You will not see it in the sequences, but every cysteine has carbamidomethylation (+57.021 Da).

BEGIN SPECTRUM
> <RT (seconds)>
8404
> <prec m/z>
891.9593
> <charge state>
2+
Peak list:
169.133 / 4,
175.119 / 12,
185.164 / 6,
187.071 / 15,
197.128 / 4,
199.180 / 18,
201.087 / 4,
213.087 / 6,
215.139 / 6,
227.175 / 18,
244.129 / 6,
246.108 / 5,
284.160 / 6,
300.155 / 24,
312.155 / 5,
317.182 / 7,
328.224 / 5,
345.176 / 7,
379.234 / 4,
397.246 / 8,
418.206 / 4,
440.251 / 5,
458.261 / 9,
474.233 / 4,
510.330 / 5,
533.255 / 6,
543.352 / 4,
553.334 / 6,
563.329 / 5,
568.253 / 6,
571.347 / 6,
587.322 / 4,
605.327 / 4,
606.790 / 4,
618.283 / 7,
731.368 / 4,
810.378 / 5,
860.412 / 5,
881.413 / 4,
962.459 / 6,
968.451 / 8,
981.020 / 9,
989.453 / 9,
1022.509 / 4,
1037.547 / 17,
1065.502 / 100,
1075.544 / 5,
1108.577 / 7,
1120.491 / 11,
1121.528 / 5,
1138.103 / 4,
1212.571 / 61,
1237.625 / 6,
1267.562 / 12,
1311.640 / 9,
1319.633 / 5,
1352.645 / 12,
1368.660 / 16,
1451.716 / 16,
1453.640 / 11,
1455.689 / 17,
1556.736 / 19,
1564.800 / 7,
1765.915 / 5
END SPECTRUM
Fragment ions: 175.119 y1 | 197.128 internal LT-18 | 199.180 a2 | 215.139 internal LT | 227.175 b2 | 244.129 internal SGV | 246.108 internal TSG | 328.224 b3 | 345.176 internal TSGV | 397.246 b4-18 | 533.255 y9(2+) | 543.352 a6 | 553.334 b6-18 | 568.253 y4 | 571.347 b6 | 606.790 y10(2+) | 810.378 y6 | 881.413 y7 | 968.451 y8 | 1065.502 y9 | 1212.571 y10 | 1311.640 y11 | 1368.660 y12 | 1455.689 y13 | 1556.736 y14
Best candidate: ILTSGVFPSALEFMDR, 0.99
Mods: none | Chemical formula: C81H127N19O24S | Calculated monoisotopic mass: 1781.9022 Da | Share of listed intensity explained: 56% | Bond coverage: 11 of 15 | Protein: D-lactate dehydrogenase (dld1, O67645) | Precursor neutral mass: 1781.904 Da | Order taken from the database: L11-E12, F13-D15
Further peaks fit a co-eluting peptide: GELVAELPVSLIVDEAPVYDRPYK (3+, m/z 891.48): 187.071 b2 | 300.155 b3 | 563.329 y4 | 1037.547 y8 | 1108.577 y9 | 1237.625 y10 | 1352.645 y11 | 1451.716 y12 | 1564.800 y13

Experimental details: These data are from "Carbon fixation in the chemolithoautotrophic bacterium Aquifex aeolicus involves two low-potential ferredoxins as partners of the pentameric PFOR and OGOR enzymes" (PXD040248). Species of origin: Aquifex aeolicus. Experimental condition: strain: VF5; material: cells; medium: SME mineral medium with thiosulfate under H2/CO2; time: late exponential phase; extract: total protein extract (5% SDS), S-Trap digestion. The enzyme used for digestion was trypsin. Fragment spectra were generated by HCD and measured on Q Exactive.